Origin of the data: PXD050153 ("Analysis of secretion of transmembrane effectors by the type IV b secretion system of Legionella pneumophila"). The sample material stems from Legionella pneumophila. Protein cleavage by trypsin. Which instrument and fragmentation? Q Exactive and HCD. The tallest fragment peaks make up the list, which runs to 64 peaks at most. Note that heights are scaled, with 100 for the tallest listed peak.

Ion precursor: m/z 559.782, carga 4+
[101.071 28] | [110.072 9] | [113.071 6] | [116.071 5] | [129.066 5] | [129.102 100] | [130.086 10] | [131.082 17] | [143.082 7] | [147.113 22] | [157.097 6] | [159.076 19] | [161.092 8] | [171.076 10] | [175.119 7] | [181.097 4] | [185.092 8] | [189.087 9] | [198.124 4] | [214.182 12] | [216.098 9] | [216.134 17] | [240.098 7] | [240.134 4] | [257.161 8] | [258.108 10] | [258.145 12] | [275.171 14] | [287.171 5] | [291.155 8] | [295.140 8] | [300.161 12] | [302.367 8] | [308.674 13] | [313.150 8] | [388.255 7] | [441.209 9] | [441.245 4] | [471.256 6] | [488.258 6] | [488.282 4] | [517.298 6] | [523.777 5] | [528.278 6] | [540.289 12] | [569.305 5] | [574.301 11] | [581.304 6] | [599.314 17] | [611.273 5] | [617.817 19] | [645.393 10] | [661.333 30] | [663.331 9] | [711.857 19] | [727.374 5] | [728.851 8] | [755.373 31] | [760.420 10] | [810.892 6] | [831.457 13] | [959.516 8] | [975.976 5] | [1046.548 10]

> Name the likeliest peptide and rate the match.
ASKPSQQSTSSTSQADKEIQK (0.99)

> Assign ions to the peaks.
147.113: y1 +K
275.171: y2 +Q
388.255: y3 +I
517.298: y4 +E
645.393: y5 +K
760.420: y6 +D
831.457: y7 +A
959.516: y8 +Q
1046.548: y9 +S
523.777: y9++
574.301: y10++ +T
617.817: y11++ +S
661.333: y12++ +S
711.857: y13++ +T
755.373: y14++ +S
159.076: b2 +AS
287.171: b3 +K
471.256: b5 +PS
599.314: b6 +Q
300.161: b6++
727.374: b7 +Q
129.102: y1-H2O
130.086: y1-NH3
257.161: y2-H2O
258.145: y2-NH3
810.892: y15-NH3++
581.304: b6-H2O
291.155: b6-H2O++
131.082: a2
157.097: internal PS-CO
161.092: internal ST-CO
171.076: internal ST-H2O
185.092: internal PS
189.087: internal ST
198.124: internal SK-H2O
216.098: internal SQ
216.134: internal SK
295.140: internal PSQ-H2O
313.150: internal PSQ
441.209: internal PSQQ
441.245: internal KPSQ
101.071: Q immonium

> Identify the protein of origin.
Dot/Icm T4SS effector LidA (lidA, A0A378K478), residues 180 to 200.

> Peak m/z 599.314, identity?
Ion: b6. m/z: 599.314. Corresponds to the first 6 residues (ASKPSQ), charge 1+.

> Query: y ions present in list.
y1, y2, y3, y4, y5, y6, y7, y8, y9, y10, y11, y12, y13 and y14.

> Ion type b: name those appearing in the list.
b2, b3, b5, b6 and b7.